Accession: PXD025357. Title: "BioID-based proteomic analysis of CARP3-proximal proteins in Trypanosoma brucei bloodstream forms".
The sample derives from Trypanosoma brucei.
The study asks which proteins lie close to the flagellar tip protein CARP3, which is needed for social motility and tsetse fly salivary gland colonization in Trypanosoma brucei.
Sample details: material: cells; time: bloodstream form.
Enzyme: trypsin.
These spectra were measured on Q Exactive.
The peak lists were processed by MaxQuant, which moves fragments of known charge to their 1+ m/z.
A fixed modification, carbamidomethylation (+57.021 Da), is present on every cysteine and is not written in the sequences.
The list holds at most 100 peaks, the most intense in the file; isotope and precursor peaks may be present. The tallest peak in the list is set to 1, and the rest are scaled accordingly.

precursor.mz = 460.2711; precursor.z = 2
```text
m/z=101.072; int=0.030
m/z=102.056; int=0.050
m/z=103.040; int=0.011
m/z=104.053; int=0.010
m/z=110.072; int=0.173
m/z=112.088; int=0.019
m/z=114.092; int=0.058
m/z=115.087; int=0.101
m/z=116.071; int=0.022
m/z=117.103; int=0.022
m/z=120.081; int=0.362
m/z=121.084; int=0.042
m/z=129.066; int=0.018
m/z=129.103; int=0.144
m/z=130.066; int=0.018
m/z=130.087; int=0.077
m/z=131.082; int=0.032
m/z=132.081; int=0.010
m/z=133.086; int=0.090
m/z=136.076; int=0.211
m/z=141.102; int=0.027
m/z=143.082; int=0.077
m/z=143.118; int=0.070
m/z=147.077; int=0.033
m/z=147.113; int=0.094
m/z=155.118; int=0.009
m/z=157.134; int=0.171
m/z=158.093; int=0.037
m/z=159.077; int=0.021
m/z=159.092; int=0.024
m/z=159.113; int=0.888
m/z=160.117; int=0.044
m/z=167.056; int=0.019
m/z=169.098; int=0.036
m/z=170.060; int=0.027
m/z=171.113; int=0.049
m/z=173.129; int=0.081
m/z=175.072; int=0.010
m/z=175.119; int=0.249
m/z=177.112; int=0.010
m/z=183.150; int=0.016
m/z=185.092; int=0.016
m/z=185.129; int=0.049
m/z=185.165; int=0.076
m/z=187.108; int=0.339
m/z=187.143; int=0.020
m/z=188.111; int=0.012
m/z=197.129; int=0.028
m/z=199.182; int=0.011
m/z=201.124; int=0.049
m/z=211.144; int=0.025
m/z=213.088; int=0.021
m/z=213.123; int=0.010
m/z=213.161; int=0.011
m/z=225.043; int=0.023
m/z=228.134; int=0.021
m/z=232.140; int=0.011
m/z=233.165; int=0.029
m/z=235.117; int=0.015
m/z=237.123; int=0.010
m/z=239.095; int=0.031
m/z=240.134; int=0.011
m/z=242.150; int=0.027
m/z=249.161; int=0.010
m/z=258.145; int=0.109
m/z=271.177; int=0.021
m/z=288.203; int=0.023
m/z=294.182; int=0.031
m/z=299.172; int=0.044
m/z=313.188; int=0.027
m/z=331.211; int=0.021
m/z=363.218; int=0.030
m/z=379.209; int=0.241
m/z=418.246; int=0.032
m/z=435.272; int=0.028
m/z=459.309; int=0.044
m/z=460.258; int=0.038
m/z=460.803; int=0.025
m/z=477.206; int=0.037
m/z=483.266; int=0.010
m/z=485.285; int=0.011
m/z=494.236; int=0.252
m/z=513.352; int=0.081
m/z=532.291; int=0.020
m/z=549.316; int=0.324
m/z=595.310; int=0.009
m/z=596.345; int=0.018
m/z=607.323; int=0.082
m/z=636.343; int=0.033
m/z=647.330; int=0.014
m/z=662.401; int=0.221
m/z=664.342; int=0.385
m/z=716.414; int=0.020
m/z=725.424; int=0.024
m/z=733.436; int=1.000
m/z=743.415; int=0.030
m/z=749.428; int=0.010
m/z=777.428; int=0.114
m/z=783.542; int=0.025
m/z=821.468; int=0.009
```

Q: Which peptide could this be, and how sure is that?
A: SVAINFIR
Estimated confidence: 99%

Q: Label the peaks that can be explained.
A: [(112.088, "imm(R-NH3)"), (120.081, "imm(F)"), (121.084, "imm(F) M+1"), (143.118, "VA-CO internal"), (157.134, "AI-CO internal"), (158.093, "y_1-NH3"), (159.113, "a_2"), (160.117, "a_2 M+1"), (169.098, "b_2-H2O"), (171.113, "VA internal"), (175.119, "y_1"), (185.129, "AI internal"), (187.108, "b_2"), (188.111, "b_2 M+1"), (228.134, "IN internal"), (240.134, "b_3-H2O"), (258.145, "b_3"), (271.177, "y_2-NH3"), (288.203, "y_2"), (299.172, "AIN internal"), (418.246, "y_3-NH3"), (435.272, "y_3"), (532.291, "y_4-NH3"), (549.316, "y_4"), (662.401, "y_5"), (716.414, "y_6-NH3"), (733.436, "y_6")]

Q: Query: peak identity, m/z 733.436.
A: m/z 733.436 represents y_6, namely the last 6 residues (AINFIR), charge 1+.